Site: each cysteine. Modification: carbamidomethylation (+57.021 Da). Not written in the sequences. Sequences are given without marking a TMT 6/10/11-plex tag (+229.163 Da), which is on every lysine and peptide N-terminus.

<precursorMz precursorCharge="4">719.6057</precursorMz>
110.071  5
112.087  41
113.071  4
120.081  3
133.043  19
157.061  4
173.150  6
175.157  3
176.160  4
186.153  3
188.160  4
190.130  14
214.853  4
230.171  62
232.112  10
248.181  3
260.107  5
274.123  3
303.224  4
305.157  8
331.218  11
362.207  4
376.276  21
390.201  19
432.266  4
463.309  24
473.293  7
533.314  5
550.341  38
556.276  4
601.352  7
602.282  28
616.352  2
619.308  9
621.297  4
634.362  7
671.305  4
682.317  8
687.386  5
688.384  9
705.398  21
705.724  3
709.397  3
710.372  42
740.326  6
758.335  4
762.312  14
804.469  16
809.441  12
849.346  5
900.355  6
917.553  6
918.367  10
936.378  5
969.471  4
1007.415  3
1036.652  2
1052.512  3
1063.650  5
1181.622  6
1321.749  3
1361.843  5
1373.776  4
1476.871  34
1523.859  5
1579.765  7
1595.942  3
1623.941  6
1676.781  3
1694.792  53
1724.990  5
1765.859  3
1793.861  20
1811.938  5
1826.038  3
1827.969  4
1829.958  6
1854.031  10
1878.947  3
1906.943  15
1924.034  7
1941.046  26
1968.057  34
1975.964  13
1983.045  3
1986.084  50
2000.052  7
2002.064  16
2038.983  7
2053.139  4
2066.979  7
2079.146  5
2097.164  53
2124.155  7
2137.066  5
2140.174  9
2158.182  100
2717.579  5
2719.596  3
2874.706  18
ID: CPDCSSASQKDVLCVCSSK
Match probability: 99%
Could also be: n/a
Modifications: only the fixed ones | Formula: C108[13C]12H202N29[15N]3O40S4 | Theoretical neutral mass: 2874.3953 Da | Precursor mass error: -0.5 ppm | Matched intensity: 39% | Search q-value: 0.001 | Protein: Serine/threonine-protein kinase 33 (STK33, Q9BYT3) | Protein positions: 13-31 | Precursor neutral mass: 2874.394 Da
Interpreted peaks: 133.043 is Imm-C(cam); 230.171 is intact tag; 362.207 is a1; 376.276 is y1; 390.201 is b1; 463.309 is y2; 533.314 is y3-NH3; 550.341 is y3; 601.352 is int. QKD; 602.282 is b3; 688.384 is int. SQKD; 710.372 is y4; 762.312 is b4; 809.441 is y5; 849.346 is b5; 918.367 is b6-H2O; 936.378 is b6; 969.471 is y6; 1007.415 is b7; 1181.622 is y8; 1579.765 is b10; 1676.781 is b11-H2O; 1694.792 is b11; 1765.859 is a12; 1793.861 is b12; 1878.947 is a13; 1906.943 is b13; 2038.983 is a14; 2066.979 is b14

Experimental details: Organism of origin: Homo sapiens. The sample: strain: iPSC line with NKX2-1 GFP and SFTPC tdTomato reporters; material: iPSC-derived alveolar epithelial type 2 cells; genotype: doxycycline-inducible KRAS G12D in AAVS1; extract: whole proteome; tmt mix: doxycycline vs vehicle. For digestion, trypsin was used. Tandem mass spectra were obtained on Q Exactive HF-X. Fragment m/z values are singly charged equivalents where a charge could be assigned, and as recorded otherwise.